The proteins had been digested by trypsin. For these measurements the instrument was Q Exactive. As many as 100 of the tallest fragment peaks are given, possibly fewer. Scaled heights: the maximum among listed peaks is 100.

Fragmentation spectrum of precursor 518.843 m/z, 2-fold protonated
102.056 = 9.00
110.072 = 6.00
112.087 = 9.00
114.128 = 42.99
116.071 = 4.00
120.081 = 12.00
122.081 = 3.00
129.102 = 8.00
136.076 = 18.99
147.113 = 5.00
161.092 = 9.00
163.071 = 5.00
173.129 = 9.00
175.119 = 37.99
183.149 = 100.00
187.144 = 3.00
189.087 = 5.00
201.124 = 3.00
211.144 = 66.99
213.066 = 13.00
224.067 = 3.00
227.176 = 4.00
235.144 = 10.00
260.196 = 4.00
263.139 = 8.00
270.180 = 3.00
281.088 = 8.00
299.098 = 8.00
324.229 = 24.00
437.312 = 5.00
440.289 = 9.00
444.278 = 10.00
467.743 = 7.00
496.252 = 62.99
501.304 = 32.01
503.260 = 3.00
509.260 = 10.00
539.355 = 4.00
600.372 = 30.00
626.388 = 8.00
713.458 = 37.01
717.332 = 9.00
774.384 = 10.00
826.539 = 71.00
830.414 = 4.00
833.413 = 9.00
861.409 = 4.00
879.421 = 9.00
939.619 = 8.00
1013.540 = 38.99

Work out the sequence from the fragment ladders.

From precursor m/z 518.843 and charge 2+, the neutral mass comes to 1035.671 Da.

From a start of water plus a proton (19.018), the y ions read from the C-terminal end:
y1 147.113: +128.095 = K
y2 260.196: +113.083 = L/I
y4 444.278: +184.082 = a gap that could be P + S
y5 501.304: +57.026 = G
y6 600.372: +99.068 = V
y7 713.458: +113.086 = L/I
y8 826.539: +113.081 = L/I
y9 939.619: +113.080 = L/I
Intact peptide (MH+) less the final y ion: 97.06 = P

Series: b; read from: N-terminus; start: a proton (1.007):
b2 211.144: +210.137 = a gap that could be L/I + P
b3 324.229: +113.085 = L/I
b4 437.312: +113.083 = L/I

The steps fix PLLLVG[gap 184.082]LK, where a mass stands for residues that they leave open. L stands for leucine or isoleucine, which have the same mass.

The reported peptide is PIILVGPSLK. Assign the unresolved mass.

184.082 = PS (calculated 184.085)
The peptide's calculated mass is 1035.669 Da.

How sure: 0.99
Identified fragments: 183.149 a2; 826.539 y8; 211.144 b2; 713.458 y7; 501.304 y5; 600.372 y6; 324.229 b3; 444.278 y4; 173.129 internal SL-CO; 129.102 y1-H2O; 939.619 y9; 147.113 y1; 437.312 b4; 227.176 internal II; 260.196 y2; 201.124 internal SL; 270.180 internal LVG